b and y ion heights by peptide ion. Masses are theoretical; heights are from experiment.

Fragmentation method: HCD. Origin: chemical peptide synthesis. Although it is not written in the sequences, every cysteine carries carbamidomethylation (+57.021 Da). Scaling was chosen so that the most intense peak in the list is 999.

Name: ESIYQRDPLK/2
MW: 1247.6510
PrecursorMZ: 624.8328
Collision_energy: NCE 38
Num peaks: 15
147.113 720 y1+
217.082 315 b2+
260.197 312 y2+
330.166 93 b3+
357.250 753 y3+
472.277 50 y4+
628.378 190 y5+
756.436 330 y6+
777.389 165 b6+
892.416 999 b7+
919.500 855 y7+
989.469 64 b8+
1032.584 186 y8+
1102.553 145 b9+
1119.616 54 y9+

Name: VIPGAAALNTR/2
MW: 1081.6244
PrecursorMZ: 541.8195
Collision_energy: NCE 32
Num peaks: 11
175.119 38 y1+
213.160 65 b2+
276.167 25 y2+
390.210 62 y3+
435.743 999 y9++
503.294 99 y4+
574.331 153 y5+
645.368 173 y6+
716.405 193 y7+
773.426 463 y8+
870.479 500 y9+

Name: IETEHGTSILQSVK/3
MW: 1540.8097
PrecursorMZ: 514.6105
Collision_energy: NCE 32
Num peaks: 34
147.113 299 y1+
243.134 358 b2+
246.181 133 y2+
287.682 25 y5++
305.645 30 b5++
333.213 290 y3+
334.156 20 b6++
344.182 12 b3+
344.224 6 y6++
384.680 10 b7++
428.196 14 b8++
461.272 214 y4+
473.224 6 b4+
484.738 21 b9++
535.304 999 y10++
574.356 393 y5+
599.825 97 y11++
605.309 6 b11++
610.283 18 b5+
648.825 5 b12++
650.349 691 y12++
667.305 15 b6+
687.440 87 y6+
698.359 23 b13++
714.870 859 y13++
768.352 22 b7+
774.472 168 y7+
855.384 120 b8+
875.520 116 y8+
932.541 436 y9+
968.468 93 b9+
1069.600 86 y10+
1081.552 11 b10+
1198.643 10 y11+

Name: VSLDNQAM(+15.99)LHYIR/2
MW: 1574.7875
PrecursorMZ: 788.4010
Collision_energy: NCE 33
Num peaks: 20
175.119 701 y1+
187.108 407 b2+
288.203 369 y2+
415.219 158 b4+
451.266 901 y3+
529.262 176 b5+
581.295 174 y9++
588.325 999 y4+
638.809 139 y10++
695.351 198 y11++
701.409 668 y5+
738.867 182 y12++
848.445 351 y6+
919.482 755 y7+
1047.540 274 y8+
1125.536 99 b10+
1161.583 250 y9+
1276.610 269 y10+
1288.599 43 b11+
1389.694 35 y11+